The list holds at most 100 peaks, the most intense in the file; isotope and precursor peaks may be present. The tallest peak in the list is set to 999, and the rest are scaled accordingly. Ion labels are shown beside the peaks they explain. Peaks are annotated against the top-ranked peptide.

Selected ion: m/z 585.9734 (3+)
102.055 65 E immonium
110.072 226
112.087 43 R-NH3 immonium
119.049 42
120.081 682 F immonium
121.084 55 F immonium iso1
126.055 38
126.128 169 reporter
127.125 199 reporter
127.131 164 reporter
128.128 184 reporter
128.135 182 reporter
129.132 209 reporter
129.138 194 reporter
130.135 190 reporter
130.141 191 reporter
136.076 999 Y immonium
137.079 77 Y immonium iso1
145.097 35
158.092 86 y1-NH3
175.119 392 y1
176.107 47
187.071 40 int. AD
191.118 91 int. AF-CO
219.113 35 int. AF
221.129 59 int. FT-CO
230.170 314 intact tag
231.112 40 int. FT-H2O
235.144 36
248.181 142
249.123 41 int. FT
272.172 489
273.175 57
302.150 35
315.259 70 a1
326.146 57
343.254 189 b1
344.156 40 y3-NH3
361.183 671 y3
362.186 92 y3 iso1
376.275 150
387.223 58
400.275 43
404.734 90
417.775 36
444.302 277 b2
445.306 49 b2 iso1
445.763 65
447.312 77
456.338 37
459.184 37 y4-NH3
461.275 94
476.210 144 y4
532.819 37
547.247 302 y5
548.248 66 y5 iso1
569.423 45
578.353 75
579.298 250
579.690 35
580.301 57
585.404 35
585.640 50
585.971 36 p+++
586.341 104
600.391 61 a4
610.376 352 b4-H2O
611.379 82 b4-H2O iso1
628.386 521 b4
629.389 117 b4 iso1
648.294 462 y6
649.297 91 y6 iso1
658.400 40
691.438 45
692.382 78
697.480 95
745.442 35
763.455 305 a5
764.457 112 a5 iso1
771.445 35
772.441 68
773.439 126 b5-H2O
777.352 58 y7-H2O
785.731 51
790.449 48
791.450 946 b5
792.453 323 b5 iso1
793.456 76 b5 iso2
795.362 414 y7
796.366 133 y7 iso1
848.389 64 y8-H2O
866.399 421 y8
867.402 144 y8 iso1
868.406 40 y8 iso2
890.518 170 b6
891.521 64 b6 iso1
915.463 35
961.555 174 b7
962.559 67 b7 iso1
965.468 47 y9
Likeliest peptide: (tmt)-ITPSYVAFTADGER
Estimated confidence: firm
Modifications: a TMT 6/10/11-plex tag on the N-terminus
Calculated monoisotopic mass: 1754.9042 Da
Cleavages seen: 11 of 13
Observed mass: 1754.898 Da

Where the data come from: Sample from Eriocheir sinensis. Recorded for this sample: material: androgenic gland. Peptides were produced with trypsin as the protease. Which instrument and fragmentation? Q Exactive HF and HCD.